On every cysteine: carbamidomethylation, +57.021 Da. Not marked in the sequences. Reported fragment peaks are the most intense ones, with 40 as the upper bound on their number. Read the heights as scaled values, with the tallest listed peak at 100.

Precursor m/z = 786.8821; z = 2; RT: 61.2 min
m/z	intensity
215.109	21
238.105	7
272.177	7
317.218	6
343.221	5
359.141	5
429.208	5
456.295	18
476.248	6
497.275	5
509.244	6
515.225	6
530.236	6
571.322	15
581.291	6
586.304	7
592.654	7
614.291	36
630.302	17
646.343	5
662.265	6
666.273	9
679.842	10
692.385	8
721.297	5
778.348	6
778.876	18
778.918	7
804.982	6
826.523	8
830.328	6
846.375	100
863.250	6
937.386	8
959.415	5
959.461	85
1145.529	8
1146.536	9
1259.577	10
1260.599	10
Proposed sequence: DVVNWICDDPAIR
Reliability: confident
Chemical formula: C68H105N19O22S
Monoisotopic mass: 1571.7402 Da
Explained intensity: 59%
Bonds covered: 7 of 12
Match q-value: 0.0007
Organism: Chlamydomonas reinhardtii
Measured neutral mass: 1571.750 Da
Order not fixed by the main ion series: D1-V2, C7-D8, P10-R13
Ions assigned: 456.295 [y4]; 571.322 [y5]; 846.375 [y7]; 959.461 [y8]; 1145.529 [y9]; 1259.577 [y10]; 630.302 [y10^2]; 679.842 [y11^2]; 614.291 [b5]; 1146.536 [y9+i]

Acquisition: This sample is of Chlamydomonas reinhardtii origin. Sample details: material: purified mitochondria; extract: immunoprecipitation eluate. For digestion, trypsin was used. Which instrument? Q Exactive.